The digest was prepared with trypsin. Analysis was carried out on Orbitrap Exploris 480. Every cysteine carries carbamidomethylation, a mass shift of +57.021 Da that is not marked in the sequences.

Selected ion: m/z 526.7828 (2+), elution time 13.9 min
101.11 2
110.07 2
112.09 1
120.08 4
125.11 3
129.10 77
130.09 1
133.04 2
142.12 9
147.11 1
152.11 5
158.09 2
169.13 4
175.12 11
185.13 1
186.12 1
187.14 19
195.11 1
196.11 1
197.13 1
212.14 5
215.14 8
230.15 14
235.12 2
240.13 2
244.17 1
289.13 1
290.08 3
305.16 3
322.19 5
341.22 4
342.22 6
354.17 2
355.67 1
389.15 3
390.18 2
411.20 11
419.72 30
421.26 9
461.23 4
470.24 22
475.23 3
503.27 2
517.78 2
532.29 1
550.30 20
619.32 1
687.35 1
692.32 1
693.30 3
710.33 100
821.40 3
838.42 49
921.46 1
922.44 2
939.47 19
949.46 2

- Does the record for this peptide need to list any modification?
  No, nothing to report.

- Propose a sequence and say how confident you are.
  LTKCEVFR
Probability correct: 99%

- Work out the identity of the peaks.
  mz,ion
101.11,Imm-K
112.09,Imm-R-NH3
120.08,Imm-F
133.04,Imm-C(cam)
158.09,y(1)-NH3
175.12,y(1)
187.14,a(2)
197.13,b(2)-H2O
212.14,int. TK-H2O
215.14,b(2)
230.15,int. TK
289.13,int. KC
290.08,int. CE
305.16,y(2)-NH3
322.19,y(2)
355.67,y(5) 2+
389.15,int. CEV
390.18,int. TKC
411.20,y(6)-NH3 2+
419.72,y(6) 2+
421.26,y(3)
461.23,y(7)-H2O 2+
470.24,y(7) 2+
503.27,b(4)
517.78,parent-H2O 2+
532.29,y(4)-H2O
550.30,y(4)
692.32,y(5)-H2O
693.30,y(5)-NH3
710.33,y(5)
821.40,y(6)-NH3
838.42,y(6)
921.46,y(7)-H2O
922.44,y(7)-NH3
939.47,y(7)

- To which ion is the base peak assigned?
  The annotation at m/z 710.33 is y(5), which stands for the last 5 residues (CEVFR), charge 1+.

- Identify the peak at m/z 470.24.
  m/z 470.24 is y(7) 2+: the last 7 residues (TKCEVFR), charge 2+.